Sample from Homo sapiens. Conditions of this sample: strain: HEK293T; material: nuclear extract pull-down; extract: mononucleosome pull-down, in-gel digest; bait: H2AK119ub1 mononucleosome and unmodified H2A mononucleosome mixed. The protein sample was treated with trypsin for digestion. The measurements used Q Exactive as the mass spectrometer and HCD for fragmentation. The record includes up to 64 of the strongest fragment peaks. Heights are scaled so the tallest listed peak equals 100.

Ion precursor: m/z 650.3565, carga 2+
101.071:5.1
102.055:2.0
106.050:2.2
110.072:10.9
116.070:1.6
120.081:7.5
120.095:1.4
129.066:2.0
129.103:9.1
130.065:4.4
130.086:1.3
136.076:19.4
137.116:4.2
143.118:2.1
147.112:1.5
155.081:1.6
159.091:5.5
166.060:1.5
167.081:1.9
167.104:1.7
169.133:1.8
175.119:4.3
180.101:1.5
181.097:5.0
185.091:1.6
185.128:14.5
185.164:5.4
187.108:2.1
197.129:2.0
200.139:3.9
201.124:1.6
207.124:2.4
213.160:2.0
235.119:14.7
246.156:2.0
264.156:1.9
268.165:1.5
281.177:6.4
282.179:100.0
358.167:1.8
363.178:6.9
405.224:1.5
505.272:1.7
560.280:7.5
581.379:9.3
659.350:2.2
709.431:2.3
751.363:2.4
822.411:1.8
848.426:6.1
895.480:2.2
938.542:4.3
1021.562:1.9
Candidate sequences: not identified
Neutral mass: 1298.698 Da